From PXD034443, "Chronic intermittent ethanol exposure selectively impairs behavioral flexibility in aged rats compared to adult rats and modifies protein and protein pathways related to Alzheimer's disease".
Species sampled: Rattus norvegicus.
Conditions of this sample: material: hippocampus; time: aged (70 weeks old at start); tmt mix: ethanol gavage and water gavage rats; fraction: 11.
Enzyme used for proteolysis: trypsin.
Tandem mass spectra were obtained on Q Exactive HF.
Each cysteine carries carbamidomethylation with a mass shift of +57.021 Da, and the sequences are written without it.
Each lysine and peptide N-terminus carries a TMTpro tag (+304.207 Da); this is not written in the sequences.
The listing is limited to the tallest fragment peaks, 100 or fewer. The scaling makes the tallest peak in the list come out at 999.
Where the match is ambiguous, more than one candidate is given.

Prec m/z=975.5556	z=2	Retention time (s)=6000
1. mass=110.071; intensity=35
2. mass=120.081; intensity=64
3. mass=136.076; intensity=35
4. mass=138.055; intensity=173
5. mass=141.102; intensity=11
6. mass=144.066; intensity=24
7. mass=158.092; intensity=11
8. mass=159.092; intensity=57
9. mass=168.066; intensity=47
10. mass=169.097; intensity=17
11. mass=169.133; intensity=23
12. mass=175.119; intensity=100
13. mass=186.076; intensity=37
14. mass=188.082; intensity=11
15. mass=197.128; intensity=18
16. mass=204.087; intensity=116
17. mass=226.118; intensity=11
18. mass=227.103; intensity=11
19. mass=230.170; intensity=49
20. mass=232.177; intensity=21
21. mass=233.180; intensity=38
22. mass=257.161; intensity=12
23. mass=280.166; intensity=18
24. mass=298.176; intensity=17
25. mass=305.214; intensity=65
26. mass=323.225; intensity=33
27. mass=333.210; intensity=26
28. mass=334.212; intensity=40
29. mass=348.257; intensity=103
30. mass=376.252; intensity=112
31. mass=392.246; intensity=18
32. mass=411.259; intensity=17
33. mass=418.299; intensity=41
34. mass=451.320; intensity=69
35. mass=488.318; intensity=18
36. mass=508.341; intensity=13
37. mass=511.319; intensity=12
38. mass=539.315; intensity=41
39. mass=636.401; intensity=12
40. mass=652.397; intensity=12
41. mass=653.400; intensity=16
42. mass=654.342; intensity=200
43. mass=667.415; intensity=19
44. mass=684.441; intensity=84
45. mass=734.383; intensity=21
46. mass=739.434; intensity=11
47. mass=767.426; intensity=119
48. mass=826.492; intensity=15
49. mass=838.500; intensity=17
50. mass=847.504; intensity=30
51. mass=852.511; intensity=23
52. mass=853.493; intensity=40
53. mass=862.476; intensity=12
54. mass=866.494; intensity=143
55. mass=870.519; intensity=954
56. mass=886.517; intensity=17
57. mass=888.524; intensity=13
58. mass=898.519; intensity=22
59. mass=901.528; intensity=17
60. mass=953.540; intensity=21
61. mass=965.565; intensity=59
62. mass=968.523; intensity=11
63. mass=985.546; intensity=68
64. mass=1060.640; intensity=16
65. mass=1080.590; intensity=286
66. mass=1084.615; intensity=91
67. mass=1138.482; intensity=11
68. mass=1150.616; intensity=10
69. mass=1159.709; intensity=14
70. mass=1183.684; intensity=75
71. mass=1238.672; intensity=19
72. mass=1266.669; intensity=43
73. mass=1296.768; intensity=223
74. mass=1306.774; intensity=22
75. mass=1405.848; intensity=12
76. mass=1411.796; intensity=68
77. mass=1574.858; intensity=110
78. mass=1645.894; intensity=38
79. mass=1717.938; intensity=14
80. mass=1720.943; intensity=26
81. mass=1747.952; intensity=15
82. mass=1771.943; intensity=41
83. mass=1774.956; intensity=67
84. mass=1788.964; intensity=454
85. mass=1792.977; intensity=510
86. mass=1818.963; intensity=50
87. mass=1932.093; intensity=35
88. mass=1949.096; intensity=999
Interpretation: AYDLVVDWPVTLVR [99%]
Modified residues: only the fixed ones; Elemental formula: C86[13C]7H145N19[15N]2O24; Precursor error: +1.0 ppm; Protein: NADH dehydrogenase [ubiquinone] 1 beta subcomplex subunit 10 (Ndufb10, A6HCX0); Measured neutral mass: 1949.097 Da; Residues the ladder does not order: P9-V10, T11-V13
Assignments: y1 at 175.119 | y4 at 488.318 | y6 at 684.441 | y7 at 870.519 | y8 at 985.546 | y9 at 1084.615 | y10 at 1183.684 | y11 at 1296.768 | y12 at 1411.796 | y13 at 1574.858 | b1 at 376.252 | b2 at 539.315 | b3 at 654.342 | b4 at 767.426 | b5 at 866.494 | b6 at 965.565 | b7 at 1080.590 | b8 at 1266.669 | y1-NH3 at 158.092 | y2-NH3 at 257.161 | y6-NH3 at 667.415 | y7-H2O at 852.511 | y7-NH3 at 853.493 | y8-NH3 at 968.523 | a1 at 348.257 | a2 at 511.319 | a4 at 739.434 | a5 at 838.500 | a8 at 1238.672 | int. PV-CO at 169.133 | int. PV at 197.128 | int. PVT-H2O at 280.166 | int. PVT at 298.176 | int. PVTL at 411.259 | imm(Y) at 136.076 | imm(W) at 159.092 | cleaved tag at 305.214